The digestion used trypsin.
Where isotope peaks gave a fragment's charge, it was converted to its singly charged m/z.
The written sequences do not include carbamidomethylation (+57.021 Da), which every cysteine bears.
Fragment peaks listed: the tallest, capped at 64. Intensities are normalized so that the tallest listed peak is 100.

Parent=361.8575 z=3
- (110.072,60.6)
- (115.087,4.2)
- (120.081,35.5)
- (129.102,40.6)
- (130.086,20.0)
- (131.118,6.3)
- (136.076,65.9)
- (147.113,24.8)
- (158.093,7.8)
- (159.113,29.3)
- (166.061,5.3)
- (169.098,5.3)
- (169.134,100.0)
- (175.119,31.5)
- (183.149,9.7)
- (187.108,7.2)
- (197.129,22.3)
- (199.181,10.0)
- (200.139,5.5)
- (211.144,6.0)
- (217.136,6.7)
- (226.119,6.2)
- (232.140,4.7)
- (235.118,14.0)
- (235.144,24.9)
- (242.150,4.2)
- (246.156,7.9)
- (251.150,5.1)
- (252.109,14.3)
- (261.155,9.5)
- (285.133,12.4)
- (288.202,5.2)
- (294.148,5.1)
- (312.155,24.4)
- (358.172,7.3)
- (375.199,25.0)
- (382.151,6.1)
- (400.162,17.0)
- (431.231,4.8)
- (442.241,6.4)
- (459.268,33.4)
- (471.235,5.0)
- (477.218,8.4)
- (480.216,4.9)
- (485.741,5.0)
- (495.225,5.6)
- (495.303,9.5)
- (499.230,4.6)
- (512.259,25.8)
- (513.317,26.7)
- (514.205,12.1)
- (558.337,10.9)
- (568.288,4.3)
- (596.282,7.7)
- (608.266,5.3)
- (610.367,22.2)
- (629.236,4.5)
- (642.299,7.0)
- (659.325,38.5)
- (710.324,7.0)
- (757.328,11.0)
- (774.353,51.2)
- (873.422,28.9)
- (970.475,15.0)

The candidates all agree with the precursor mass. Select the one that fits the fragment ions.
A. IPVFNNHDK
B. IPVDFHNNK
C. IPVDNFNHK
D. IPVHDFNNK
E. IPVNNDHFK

Final answer: B, IPVDFHNNK.

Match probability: 0.99
Interpreted peaks: 110.07 is immonium H | 774.35 is y6 | 129.10 is y1-H2O | 659.33 is y5 | 120.08 is immonium F | 873.42 is y7 | 512.26 is y4 | 375.20 is y3 | 147.11 is y1 | 312.16 is internal-PVD | 130.09 is y1-NH3 | 400.16 is internal-DFH | 970.48 is y8 | 514.21 is internal-DFHN | 757.33 is y6-NH3 | 183.15 is a2 | 261.16 is y2 | 596.28 is internal-PVDFH | 358.17 is y3-NH3 | 642.30 is y5-NH3 | 710.32 is internal-PVDFHN | 211.14 is b2 | 485.74 is y8 2+ | 499.23 is internal-VDFH